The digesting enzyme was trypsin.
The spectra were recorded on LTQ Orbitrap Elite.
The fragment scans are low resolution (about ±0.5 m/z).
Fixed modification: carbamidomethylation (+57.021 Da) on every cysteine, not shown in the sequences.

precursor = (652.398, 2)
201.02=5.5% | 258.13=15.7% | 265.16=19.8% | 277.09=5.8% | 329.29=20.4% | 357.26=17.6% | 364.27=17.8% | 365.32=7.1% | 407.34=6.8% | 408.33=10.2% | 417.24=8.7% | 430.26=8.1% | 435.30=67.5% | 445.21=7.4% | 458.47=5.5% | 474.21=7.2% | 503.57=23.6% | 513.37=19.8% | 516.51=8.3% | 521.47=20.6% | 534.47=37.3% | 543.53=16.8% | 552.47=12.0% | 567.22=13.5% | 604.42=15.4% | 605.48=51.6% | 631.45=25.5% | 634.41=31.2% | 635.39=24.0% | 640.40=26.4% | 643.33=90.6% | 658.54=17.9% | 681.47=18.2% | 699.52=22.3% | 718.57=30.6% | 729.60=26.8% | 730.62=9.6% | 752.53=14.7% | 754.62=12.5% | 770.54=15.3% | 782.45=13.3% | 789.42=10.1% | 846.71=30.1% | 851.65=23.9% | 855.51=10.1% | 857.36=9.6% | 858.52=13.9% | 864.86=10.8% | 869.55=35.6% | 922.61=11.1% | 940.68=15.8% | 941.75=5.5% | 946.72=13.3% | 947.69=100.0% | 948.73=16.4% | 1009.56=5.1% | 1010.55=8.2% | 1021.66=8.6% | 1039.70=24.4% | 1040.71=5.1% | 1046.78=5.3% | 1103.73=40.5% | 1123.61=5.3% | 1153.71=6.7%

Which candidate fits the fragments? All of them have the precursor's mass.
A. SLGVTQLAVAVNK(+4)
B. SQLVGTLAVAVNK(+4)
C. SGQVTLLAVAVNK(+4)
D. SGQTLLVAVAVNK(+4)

Best fit: A

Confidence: 0.99
Matched peaks:
265.16,y2
364.27,y3
435.30,y4
534.47,y5
605.48,y6
718.57,y7
846.71,y8
947.69,y9
1046.78,y10
1103.73,y11
552.47,y11²⁺
258.13,b3
357.26,b4
458.47,b5
699.52,b7
770.54,b8
869.55,b9
940.68,b10
1039.70,b11
1153.71,b12
516.51,y5-H2O
681.47,b7-H2O
752.53,b8-H2O
851.65,b9-H2O
922.61,b10-H2O
1021.66,b11-H2O
329.29,a4
430.26,a5
643.33,prec-H2O²⁺
941.75,b10 iso1
948.73,y9 iso1
1040.71,b11 iso1